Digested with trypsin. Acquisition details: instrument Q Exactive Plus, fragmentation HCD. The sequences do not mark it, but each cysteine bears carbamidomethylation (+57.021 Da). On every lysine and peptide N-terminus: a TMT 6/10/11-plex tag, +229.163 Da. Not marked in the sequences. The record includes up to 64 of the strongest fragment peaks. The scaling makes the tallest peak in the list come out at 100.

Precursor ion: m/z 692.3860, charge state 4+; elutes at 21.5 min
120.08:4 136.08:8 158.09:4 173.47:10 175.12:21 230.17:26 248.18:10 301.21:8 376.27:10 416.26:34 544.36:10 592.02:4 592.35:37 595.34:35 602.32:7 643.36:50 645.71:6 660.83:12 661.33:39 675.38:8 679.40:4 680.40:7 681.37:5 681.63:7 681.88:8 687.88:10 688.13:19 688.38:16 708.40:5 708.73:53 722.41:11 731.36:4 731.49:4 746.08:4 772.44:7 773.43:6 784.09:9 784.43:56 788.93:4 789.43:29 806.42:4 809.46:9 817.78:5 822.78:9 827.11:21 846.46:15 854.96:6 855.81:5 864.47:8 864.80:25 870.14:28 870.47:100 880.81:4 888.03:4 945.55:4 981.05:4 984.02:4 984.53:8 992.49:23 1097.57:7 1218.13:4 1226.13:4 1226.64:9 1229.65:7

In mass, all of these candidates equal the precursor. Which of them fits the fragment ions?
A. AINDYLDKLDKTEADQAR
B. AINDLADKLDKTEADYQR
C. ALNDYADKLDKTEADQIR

The answer is C, ALNDYADKLDKTEADQIR.

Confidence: very high
Explained peaks: 136.08 is immonium Y, 158.09 is y1-NH3, 175.12 is y1, 230.17 is intact tag, 301.21 is b1, 416.26 is y3, 592.35 is y11^3+, 595.34 is y8^2+, 602.32 is y5, 643.36 is b4, 645.71 is b11^3+, 675.38 is b8^2+, 679.40 is b12^3+, 687.88 is prec-H2O^4+, 688.13 is prec-NH3^4+, 688.38 is prec-NH3^4+ M+1, 708.73 is y14^3+, 722.41 is b13^3+, 731.36 is y6, 746.08 is b14^3+, 784.43 is b15^3+, 789.43 is b10^2+, 806.42 is b5, 822.78 is y17^3+, 827.11 is b16^3+, 864.80 is b17^3+, 888.03 is y11^2+, 945.55 is y12^2+, 981.05 is y13^2+, 992.49 is b7